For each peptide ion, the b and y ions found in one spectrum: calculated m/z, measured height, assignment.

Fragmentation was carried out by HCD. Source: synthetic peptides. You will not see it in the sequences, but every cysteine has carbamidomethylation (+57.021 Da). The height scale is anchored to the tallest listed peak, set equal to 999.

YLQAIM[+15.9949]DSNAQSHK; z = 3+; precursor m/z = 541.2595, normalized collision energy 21
x=277.155 y=370 "b2"
x=371.204 y=20 "y3"
x=386.191 y=30 "y7(2+)"
x=405.213 y=100 "b3"
x=443.704 y=10 "y8(2+)"
x=476.250 y=40 "b4"
x=499.262 y=10 "y4"
x=517.222 y=80 "y9(2+)"
x=570.299 y=20 "y5"
x=573.764 y=140 "y10(2+)"
x=589.334 y=20 "b5"
x=609.283 y=430 "y11(2+)"
x=673.312 y=999 "y12(2+)"
x=684.342 y=20 "y6"
x=729.854 y=120 "y13(2+)"
x=771.374 y=10 "y7"
x=886.401 y=20 "y8"
x=1033.437 y=10 "y9"

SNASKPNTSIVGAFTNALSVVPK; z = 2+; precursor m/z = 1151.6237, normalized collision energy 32
x=147.113 y=110 "y1"
x=202.082 y=280 "b2"
x=244.166 y=999 "y2"
x=273.119 y=340 "b3"
x=343.234 y=230 "y3"
x=360.151 y=360 "b4"
x=442.302 y=40 "y4"
x=488.246 y=130 "b5"
x=529.334 y=120 "y5"
x=550.291 y=20 "b11(2+)"
x=578.801 y=40 "b12(2+)"
x=585.299 y=40 "b6"
x=614.320 y=60 "b13(2+)"
x=642.419 y=40 "y6"
x=687.854 y=30 "b14(2+)"
x=699.342 y=40 "b7"
x=713.456 y=30 "y7"
x=738.378 y=50 "b15(2+)"
x=795.400 y=40 "b16(2+)"
x=800.390 y=60 "b8"
x=827.499 y=40 "y8"
x=830.918 y=470 "b17(2+)"
x=908.004 y=30 "y18(2+)"
x=928.546 y=50 "y9"
x=930.976 y=20 "b19(2+)"
x=972.052 y=70 "y19(2+)"
x=980.510 y=10 "b20(2+)"
x=1000.506 y=100 "b10"
x=1015.568 y=40 "y20(2+)"
x=1051.086 y=20 "y21(2+)"
x=1075.615 y=60 "y10"
x=1099.574 y=170 "b11"
x=1146.652 y=30 "y11"
x=1156.596 y=50 "b12"
x=1203.673 y=180 "y12"
x=1227.633 y=110 "b13"
x=1302.742 y=100 "y13"
x=1374.701 y=70 "b14"
x=1415.826 y=40 "y14"
x=1475.749 y=30 "b15"
x=1502.858 y=50 "y15"
x=1589.792 y=20 "b16"
x=1603.905 y=30 "y16"
x=1660.829 y=20 "b17"
x=1773.913 y=20 "b18"
x=1815.001 y=330 "y18"
x=1860.945 y=10 "b19"
x=1960.013 y=20 "b20"

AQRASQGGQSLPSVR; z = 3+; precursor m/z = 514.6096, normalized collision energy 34
x=175.119 y=80 "y1"
x=200.103 y=30 "b2"
x=229.640 y=140 "y4(2+)"
x=274.187 y=10 "y2"
x=350.180 y=10 "b7(2+)"
x=356.204 y=40 "b3"
x=361.219 y=70 "y3"
x=378.691 y=40 "b8(2+)"
x=427.241 y=30 "b4"
x=442.720 y=30 "b9(2+)"
x=458.272 y=999 "y4"
x=486.236 y=40 "b10(2+)"
x=514.273 y=110 "b5"
x=571.356 y=120 "y5"
x=642.332 y=130 "b6"
x=658.388 y=330 "y6"
x=671.863 y=30 "y13(2+)"
x=699.353 y=80 "b7"
x=756.375 y=150 "b8"
x=786.447 y=60 "y7"
x=843.468 y=20 "y8"
x=884.433 y=40 "b9"
x=900.490 y=40 "y9"
x=971.465 y=70 "b10"
x=1084.549 y=20 "b11"

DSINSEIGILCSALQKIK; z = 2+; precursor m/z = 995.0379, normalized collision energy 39
x=147.113 y=542 "y1"
x=203.066 y=593 "b2"
x=260.197 y=491 "y2"
x=316.150 y=390 "b3"
x=388.292 y=796 "y3"
x=430.193 y=440 "b4"
x=516.350 y=694 "y4"
x=629.434 y=626 "y5"
x=646.268 y=152 "b6"
x=700.472 y=339 "y6"
x=787.504 y=390 "y7"
x=816.373 y=152 "b8"
x=947.534 y=626 "y8"
x=1060.618 y=830 "y9"
x=1173.702 y=152 "y10"
x=1230.724 y=999 "y11"
x=1343.808 y=305 "y12"

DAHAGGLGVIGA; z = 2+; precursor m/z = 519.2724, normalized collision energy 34
x=147.076 y=380 "y2"
x=260.160 y=190 "y3"
x=324.130 y=130 "b3"
x=340.162 y=20 "b8(2+)"
x=389.696 y=30 "b9(2+)"
x=395.167 y=120 "b4"
x=452.189 y=50 "b5"
x=509.210 y=100 "b6"
x=622.294 y=160 "b7"
x=679.316 y=899 "b8"
x=778.384 y=999 "b9"
x=891.468 y=100 "b10"